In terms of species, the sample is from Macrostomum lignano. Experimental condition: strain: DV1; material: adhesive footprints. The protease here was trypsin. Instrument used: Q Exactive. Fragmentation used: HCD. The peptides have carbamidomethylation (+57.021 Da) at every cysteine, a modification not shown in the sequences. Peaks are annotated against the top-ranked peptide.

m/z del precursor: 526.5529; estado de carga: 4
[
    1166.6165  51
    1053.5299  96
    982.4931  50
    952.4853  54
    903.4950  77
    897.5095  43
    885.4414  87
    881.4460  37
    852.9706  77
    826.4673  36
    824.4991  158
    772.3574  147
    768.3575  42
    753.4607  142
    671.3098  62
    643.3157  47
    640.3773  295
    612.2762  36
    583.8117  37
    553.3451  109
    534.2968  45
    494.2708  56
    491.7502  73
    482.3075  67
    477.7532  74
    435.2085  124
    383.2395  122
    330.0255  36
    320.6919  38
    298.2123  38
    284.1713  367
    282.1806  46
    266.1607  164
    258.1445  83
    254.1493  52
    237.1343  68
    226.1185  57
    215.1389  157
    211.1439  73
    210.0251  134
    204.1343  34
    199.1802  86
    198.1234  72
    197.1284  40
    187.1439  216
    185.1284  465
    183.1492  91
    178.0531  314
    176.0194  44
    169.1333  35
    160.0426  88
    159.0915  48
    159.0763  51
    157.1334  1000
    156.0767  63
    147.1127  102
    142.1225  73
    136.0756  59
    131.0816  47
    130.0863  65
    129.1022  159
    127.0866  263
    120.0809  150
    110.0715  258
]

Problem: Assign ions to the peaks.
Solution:
ion	m/z
y1+ +K	147.1127
y2+ +H	284.1713
y3+ +V	383.2395
y4+ +V	482.3075
y5+ +A	553.3451
y6+ +S	640.3773
y6++	320.6919
y7+ +L	753.4607
y8+ +A	824.4991
y16++	852.9706
y17++ +T	903.4950
b2+ +AL	185.1284
b3+ +I	298.2123
b11+	1166.6165
b11++	583.8117
y1-H2O+	129.1022
y1-NH3+	130.0863
y2-H2O+	266.1607
a2+	157.1334
internal-TG-CO	131.0816
internal-TG	159.0763
internal-PL-CO	183.1492
internal-IT-CO	187.1439
internal-IT-H2O	197.1284
internal-PL	211.1439
internal-IT	215.1389
internal-VH	237.1343
internal-TGV	258.1445
internal-PLA	282.1806
imm H	110.0715

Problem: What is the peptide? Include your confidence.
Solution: ALITGVNRDEPLALSAVVHK (almost certain)

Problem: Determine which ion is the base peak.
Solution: At m/z 157.1334 the ion is a2+, which denotes the first 2 residues (AL), charge 1+, minus CO.

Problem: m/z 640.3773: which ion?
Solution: Identity of m/z 640.3773: y6+ - the last 6 residues (SAVVHK), charge 1+.